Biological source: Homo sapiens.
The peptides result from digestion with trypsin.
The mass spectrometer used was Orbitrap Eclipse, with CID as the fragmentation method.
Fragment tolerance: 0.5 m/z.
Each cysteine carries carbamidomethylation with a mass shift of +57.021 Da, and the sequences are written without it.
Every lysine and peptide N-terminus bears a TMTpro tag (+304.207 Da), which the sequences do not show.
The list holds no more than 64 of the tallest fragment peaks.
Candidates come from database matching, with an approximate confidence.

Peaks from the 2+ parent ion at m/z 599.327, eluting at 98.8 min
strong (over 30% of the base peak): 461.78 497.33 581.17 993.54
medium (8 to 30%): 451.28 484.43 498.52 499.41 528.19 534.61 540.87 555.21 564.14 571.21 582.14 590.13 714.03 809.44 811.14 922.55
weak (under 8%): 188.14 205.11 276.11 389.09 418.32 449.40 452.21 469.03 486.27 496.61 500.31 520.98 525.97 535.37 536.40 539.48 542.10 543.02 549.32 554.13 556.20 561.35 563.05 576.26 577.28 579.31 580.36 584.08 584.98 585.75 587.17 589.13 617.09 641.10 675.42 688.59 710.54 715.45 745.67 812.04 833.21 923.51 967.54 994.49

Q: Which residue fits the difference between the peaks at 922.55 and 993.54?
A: Observed 70.99, residue mass 71.04, matched to alanine (A).

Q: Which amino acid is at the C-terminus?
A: W, that is, tryptophan.

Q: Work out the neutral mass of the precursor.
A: M = (m/z − 1.00728) × 2 = 1196.639 Da.

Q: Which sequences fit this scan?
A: FEEVLAW (prob. 99%)

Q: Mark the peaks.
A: 581.17 b2; 993.54 b6; 922.55 b5; 582.14 b2 13C; 590.13 p-H2O^2; 809.44 b4; 276.11 y2; 994.49 b6 13C; 205.11 y1; 923.51 b5 13C

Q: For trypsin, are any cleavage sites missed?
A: Zero missed sites.

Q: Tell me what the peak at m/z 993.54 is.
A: The peak at m/z 993.54 is b6: the first 6 residues (FEEVLA), charge 1+.

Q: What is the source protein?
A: Dystonin (DST, Q03001), residues 7012 to 7018.

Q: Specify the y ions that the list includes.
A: y1 and y2.